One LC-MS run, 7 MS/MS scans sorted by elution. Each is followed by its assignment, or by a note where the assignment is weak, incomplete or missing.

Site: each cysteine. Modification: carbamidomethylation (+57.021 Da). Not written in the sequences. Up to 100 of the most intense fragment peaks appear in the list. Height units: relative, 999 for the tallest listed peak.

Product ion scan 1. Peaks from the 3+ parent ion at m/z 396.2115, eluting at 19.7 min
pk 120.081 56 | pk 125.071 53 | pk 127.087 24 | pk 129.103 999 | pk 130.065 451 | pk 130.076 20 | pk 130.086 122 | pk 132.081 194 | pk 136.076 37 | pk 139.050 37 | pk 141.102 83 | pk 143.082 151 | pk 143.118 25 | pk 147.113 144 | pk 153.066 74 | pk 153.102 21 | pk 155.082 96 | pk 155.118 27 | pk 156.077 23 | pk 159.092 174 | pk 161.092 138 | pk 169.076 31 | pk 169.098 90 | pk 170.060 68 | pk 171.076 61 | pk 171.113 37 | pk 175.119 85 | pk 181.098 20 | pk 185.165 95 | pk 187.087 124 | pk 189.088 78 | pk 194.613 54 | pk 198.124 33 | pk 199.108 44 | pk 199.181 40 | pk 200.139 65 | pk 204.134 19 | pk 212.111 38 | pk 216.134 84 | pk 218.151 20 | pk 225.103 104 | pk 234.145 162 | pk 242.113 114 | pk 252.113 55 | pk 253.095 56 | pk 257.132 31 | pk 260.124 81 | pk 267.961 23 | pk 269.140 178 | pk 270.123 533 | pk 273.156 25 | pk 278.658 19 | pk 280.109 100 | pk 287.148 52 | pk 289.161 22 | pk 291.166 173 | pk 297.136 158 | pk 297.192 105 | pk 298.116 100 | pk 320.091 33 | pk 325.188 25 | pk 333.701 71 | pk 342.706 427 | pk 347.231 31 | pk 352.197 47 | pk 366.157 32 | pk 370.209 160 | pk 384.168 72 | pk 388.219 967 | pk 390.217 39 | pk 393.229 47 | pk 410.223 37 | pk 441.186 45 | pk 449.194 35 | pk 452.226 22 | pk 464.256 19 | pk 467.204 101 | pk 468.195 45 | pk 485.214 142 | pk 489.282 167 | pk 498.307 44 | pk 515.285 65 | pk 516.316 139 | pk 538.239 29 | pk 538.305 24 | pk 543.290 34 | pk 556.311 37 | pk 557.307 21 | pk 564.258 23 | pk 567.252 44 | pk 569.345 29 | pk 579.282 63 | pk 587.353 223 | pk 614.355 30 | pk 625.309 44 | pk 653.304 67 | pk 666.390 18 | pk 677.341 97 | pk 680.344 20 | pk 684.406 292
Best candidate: QWSTPAKPGSK [very strong]
PTMs: none | Precursor error: -1.3 ppm
Annotated peaks:
- 129.103: y1-H2O
- 130.086: y1-NH3
- 147.113: y1
- 159.092: W immonium
- 194.613: y4++
- 216.134: y2-H2O
- 234.145: y2
- 242.113: internal PGS
- 273.156: y3-H2O
- 287.148: a2
- 291.166: y3
- 297.136: b2-H2O
- 297.192: internal PAK
- 298.116: b2-NH3
- 333.701: y7-H2O++
- 342.706: y7++
- 370.209: y4-H2O
- 384.168: b3-H2O
- 388.219: y4
- 393.229: y8++
- 485.214: b4-H2O
- 498.307: y5-H2O
- 516.316: y5
- 569.345: y6-H2O
- 587.353: y6
- 653.304: b6-H2O
- 666.390: y7-H2O
- 684.406: y7

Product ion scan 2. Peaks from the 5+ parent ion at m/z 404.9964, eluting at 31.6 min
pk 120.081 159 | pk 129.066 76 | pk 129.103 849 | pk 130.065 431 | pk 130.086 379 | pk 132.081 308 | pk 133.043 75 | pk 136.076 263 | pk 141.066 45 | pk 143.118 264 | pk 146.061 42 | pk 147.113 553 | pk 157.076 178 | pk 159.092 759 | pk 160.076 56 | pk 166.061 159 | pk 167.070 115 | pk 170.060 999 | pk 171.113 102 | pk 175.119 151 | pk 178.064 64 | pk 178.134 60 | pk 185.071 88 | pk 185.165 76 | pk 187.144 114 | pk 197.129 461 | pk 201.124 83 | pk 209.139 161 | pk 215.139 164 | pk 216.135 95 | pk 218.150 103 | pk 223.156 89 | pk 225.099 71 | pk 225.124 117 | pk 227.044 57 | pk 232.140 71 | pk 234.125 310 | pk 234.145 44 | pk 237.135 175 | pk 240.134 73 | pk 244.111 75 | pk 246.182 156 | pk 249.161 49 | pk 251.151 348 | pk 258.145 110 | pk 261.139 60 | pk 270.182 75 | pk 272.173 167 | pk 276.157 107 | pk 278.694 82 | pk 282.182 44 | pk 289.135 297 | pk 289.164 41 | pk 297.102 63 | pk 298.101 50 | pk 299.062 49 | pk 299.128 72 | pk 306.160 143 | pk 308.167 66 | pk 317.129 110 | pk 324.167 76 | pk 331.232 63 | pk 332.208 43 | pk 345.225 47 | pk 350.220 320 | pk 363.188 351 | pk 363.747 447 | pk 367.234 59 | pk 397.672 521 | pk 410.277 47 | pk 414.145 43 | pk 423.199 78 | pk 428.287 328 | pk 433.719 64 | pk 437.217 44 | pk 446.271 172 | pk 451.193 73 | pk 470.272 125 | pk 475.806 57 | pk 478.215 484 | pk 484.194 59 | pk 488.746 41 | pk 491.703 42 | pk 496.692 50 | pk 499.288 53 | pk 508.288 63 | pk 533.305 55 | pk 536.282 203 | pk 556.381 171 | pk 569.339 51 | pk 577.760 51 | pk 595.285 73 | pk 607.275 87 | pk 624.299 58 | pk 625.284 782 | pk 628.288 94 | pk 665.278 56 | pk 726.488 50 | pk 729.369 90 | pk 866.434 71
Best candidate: VIHVEGMTCQHCVSHVK [strong]
PTMs: only the fixed ones | Precursor error: +0.7 ppm
Annotated peaks:
- 129.103: y1-H2O
- 130.086: y1-NH3
- 133.043: C(cam) immonium
- 147.113: y1
- 185.165: a2
- 246.182: y2
- 332.208: b3-H2O
- 350.220: b3
- 433.719: y7++
- 470.272: y4
- 488.746: y8-H2O++
- 569.339: y5
- 577.760: y9++
- 628.288: y10++
- 729.369: y6
- 866.434: y7

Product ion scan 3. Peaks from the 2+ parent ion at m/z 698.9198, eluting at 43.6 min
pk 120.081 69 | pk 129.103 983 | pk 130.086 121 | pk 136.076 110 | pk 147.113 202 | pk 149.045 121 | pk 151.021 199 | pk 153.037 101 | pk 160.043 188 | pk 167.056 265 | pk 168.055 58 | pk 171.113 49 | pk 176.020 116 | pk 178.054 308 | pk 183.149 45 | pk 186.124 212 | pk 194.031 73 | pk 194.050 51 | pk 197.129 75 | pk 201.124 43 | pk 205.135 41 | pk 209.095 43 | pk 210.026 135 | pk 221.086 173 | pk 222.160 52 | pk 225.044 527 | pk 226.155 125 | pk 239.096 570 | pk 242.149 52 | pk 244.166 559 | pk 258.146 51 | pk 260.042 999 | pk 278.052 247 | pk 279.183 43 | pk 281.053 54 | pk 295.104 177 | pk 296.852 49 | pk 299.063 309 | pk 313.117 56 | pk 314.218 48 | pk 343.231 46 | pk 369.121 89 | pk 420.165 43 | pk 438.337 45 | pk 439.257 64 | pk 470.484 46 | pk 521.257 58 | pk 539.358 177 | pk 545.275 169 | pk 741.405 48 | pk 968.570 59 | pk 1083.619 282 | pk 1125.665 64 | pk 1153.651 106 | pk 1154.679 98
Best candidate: GKKPSFNVPVVPK [very strong]
PTMs: none | Precursor error: +0.9 ppm
Annotated peaks:
- 120.081: F immonium
- 129.103: y1-H2O
- 130.086: y1-NH3
- 147.113: y1
- 186.124: b2
- 226.155: y2-H2O
- 244.166: y2
- 314.218: b3
- 343.231: y3
- 539.358: y5
- 545.275: internal PSFNV
- 741.405: b7-H2O
- 968.570: y9-H2O
- 1083.619: y10
- 1153.651: b11

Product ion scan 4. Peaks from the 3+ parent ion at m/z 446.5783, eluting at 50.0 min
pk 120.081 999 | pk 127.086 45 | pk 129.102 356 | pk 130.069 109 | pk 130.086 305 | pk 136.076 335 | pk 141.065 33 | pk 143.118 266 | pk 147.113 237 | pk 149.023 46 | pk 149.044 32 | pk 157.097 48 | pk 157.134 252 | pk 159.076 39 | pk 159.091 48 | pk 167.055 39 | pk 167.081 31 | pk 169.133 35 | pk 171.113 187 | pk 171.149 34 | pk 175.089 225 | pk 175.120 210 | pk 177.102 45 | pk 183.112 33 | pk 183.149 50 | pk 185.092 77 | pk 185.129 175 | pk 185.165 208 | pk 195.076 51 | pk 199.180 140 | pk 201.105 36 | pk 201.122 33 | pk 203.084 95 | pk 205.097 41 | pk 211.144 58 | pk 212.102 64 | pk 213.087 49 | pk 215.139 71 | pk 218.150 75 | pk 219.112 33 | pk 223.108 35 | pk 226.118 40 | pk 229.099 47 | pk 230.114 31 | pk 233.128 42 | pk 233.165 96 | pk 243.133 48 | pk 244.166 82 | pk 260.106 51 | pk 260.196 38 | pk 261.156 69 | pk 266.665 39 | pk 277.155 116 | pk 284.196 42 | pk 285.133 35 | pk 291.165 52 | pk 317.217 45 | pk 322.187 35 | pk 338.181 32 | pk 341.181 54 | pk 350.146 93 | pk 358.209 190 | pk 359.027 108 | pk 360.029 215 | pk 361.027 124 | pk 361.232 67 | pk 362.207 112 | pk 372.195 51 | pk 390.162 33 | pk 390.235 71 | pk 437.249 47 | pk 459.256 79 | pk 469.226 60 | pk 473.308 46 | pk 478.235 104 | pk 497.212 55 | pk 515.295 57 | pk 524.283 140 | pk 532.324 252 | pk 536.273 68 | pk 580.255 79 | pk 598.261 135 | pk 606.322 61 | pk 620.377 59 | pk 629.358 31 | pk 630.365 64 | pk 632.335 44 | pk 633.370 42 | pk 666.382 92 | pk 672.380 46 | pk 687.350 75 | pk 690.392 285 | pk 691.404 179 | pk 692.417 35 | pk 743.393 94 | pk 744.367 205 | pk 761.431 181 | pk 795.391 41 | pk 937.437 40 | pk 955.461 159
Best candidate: VAIVPDHFTPNK [very strong]
PTMs: none | Precursor error: -0.6 ppm
Annotated peaks:
- 120.081: F immonium
- 129.102: y1-H2O
- 130.086: y1-NH3
- 143.118: a2
- 147.113: y1
- 171.113: b2
- 261.156: y2
- 284.196: b3
- 341.181: y3-NH3
- 350.146: internal PDH
- 358.209: y3
- 372.195: y6++
- 459.256: y4
- 469.226: y8-H2O++
- 478.235: y8++
- 497.212: internal PDHF
- 598.261: internal PDHFT
- 606.322: y5
- 955.461: y8

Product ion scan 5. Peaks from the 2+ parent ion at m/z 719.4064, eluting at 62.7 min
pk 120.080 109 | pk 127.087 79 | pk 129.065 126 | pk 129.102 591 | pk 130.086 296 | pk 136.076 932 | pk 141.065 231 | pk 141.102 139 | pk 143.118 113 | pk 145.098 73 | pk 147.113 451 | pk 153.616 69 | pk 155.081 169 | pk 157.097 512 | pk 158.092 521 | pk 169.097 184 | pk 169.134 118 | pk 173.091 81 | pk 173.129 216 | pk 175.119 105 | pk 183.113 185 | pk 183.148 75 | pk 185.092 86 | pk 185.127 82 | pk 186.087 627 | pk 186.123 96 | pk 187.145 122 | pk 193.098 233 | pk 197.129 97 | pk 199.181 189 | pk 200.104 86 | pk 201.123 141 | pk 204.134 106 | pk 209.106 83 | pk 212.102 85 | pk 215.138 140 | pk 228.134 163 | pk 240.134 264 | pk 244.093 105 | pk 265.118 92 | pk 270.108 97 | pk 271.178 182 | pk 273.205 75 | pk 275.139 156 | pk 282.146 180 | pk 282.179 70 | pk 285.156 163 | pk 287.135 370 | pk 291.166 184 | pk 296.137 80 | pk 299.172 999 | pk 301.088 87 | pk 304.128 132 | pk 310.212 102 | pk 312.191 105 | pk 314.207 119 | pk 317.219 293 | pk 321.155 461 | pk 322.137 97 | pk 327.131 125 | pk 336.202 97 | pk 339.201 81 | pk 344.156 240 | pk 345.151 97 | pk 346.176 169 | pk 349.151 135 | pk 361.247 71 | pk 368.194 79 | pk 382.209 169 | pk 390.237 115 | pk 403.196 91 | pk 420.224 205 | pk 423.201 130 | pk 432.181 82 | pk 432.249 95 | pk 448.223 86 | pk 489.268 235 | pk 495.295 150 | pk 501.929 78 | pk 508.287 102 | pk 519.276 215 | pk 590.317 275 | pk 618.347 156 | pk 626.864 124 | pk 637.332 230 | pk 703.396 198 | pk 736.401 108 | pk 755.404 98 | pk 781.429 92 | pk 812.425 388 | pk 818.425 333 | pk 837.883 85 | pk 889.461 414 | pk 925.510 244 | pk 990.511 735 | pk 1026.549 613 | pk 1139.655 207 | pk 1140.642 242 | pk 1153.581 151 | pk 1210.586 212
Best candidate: NALITIGHVEVSGK [very strong]
PTMs: none | Precursor error: -0.3 ppm
Annotated peaks:
- 129.102: y1-H2O
- 130.086: y1-NH3
- 147.113: y1
- 158.092: a2
- 186.087: b2
- 186.123: y2-H2O
- 204.134: y2
- 271.178: a3
- 282.146: b3-NH3
- 291.166: y3
- 299.172: b3
- 390.237: y4
- 423.201: internal GHVE
- 495.295: b5-H2O
- 519.276: y5
- 618.347: y6
- 626.864: y12++
- 755.404: y7
- 812.425: y8
- 925.510: y9
- 1026.549: y10

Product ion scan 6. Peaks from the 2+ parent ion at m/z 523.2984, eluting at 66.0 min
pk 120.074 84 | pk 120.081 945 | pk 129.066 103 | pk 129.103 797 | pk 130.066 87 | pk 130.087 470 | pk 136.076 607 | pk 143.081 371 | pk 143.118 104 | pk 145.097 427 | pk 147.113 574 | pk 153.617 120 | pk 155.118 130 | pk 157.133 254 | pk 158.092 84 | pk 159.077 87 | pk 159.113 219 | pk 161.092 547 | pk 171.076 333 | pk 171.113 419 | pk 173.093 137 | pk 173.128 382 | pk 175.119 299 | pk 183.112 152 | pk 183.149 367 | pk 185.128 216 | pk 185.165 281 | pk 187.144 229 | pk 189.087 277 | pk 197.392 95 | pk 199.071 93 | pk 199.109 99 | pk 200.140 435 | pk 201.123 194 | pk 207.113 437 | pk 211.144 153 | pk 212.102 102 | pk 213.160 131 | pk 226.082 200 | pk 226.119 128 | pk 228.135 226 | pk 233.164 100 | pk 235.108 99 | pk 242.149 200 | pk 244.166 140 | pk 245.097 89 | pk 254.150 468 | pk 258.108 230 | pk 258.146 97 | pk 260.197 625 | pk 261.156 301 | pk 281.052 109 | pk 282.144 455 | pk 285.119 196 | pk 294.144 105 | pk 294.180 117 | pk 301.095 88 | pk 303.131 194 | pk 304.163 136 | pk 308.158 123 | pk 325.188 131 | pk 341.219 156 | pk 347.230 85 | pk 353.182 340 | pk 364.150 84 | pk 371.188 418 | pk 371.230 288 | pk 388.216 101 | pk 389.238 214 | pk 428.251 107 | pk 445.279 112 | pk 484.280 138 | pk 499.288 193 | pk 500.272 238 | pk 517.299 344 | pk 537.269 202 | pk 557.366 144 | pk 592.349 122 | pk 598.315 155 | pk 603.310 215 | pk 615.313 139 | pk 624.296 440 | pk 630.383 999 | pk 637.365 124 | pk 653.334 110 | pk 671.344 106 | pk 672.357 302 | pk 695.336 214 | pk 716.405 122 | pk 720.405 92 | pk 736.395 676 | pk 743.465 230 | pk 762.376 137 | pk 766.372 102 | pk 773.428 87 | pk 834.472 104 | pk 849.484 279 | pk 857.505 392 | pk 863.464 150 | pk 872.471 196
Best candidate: STNILQELK [very strong]
PTMs: none | Precursor error: +0.7 ppm
Annotated peaks:
- 129.103: y1-H2O
- 130.087: y1-NH3
- 147.113: y1
- 161.092: a2
- 171.076: b2-H2O
- 189.087: b2
- 260.197: y2
- 285.119: b3-H2O
- 303.131: b3
- 341.219: internal NIL
- 371.230: y3-H2O
- 389.238: y3
- 499.288: y4-H2O
- 500.272: y4-NH3
- 517.299: y4
- 630.383: y5
- 743.465: y6
- 857.505: y7

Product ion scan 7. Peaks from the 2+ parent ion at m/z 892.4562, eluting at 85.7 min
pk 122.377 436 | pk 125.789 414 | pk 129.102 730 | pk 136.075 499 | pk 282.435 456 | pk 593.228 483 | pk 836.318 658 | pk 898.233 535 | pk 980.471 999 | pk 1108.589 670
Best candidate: KPTSDFKEFLMGEVR [weak]
Annotated peaks:
- 980.471: y8
- 1108.589: y9

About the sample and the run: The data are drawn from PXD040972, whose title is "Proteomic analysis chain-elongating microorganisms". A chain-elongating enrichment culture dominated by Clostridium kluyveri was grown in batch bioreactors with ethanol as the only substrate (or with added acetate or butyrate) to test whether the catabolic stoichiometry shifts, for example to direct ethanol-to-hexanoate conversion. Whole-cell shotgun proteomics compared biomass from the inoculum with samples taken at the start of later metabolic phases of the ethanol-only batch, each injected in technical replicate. Digestion enzyme: trypsin. Tandem mass spectra were obtained on Q Exactive by means of HCD fragmentation.